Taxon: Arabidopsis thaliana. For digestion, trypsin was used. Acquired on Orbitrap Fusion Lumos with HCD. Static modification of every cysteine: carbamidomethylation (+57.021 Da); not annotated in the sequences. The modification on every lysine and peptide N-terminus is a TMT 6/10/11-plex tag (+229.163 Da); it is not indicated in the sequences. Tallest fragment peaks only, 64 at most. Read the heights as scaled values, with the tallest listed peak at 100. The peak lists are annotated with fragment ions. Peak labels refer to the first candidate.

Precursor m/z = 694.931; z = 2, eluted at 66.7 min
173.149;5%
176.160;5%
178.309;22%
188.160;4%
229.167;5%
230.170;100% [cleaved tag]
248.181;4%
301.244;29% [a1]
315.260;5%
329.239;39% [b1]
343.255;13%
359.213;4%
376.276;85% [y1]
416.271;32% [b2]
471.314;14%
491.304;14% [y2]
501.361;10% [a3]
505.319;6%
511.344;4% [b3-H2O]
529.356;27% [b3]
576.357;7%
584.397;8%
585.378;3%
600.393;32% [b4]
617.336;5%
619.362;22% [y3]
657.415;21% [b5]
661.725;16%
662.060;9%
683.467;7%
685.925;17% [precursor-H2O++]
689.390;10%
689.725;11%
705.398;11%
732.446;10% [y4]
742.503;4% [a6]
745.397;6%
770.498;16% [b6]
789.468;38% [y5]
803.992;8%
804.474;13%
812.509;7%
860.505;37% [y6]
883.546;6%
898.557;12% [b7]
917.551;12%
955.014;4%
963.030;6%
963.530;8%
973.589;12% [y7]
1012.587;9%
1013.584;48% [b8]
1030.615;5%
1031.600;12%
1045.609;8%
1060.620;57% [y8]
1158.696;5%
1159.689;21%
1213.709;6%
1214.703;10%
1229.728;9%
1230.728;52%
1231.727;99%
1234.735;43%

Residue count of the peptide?
A total of 9 residues.

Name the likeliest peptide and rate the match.
- VSLAGLQDK (99%)
Probably mixed in: LQLVEAEK (2+, m/z 694.43): b2 471.31, y2 505.32, y3 576.36, b3 584.40, b4 683.47, y4 705.40, b5 812.51, b6 883.55, y6 917.55, b7 1012.59, y7 1045.61